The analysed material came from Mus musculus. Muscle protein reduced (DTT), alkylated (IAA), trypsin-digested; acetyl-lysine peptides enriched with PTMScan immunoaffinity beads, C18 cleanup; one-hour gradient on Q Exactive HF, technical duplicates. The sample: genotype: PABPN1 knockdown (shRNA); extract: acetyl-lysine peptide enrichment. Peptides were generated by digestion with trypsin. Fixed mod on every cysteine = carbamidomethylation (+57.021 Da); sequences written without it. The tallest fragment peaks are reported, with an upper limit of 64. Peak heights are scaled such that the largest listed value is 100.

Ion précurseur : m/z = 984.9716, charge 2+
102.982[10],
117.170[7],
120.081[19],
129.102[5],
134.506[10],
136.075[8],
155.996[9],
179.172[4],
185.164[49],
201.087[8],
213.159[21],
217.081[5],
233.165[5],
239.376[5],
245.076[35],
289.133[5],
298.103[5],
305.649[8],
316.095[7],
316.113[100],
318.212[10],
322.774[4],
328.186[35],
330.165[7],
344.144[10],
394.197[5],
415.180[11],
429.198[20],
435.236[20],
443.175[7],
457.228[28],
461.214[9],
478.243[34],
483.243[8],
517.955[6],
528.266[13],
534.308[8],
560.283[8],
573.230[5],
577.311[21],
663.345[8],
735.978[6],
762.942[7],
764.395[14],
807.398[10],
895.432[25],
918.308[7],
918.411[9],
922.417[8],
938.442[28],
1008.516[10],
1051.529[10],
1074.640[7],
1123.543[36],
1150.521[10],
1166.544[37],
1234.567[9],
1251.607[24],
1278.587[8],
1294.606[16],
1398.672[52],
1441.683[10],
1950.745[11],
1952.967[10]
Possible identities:
  LVDEAFQDLMTEVCK[Carbamyl]K: probable
PTMs: carbamylation on K15 | Formula: C84H137N21O29S2 | Precursor mass error: -2.3 ppm | Explained intensity: 52% | Source protein: Myomesin-1 (Myom1, Q62234) | Precursor neutral mass: 1967.929 Da | Stretches of unproven order: L1-V2, T11-E12, K15-K16
Fragment ions:
318.212 → y2 +K[Carbamyl]K
478.243 → y3 +C
577.311 → y4 +V
807.398 → y6 +TE
938.442 → y7 +M
1051.529 → y8 +L
1166.544 → y9 +D
1294.606 → y10 +Q
1441.683 → y11 +F
213.159 → b2 +LV
328.186 → b3 +D
457.228 → b4 +E
528.266 → b5 +A
918.411 → b8 +FQD
129.102 → y1-H2O
461.214 → y3-NH3
560.283 → y4-NH3
185.164 → a2
298.103 → int DEA-H2O
316.113 → int DEA
330.165 → int TEV
344.144 → int VDE
415.180 → int VDEA
120.081 → immonium F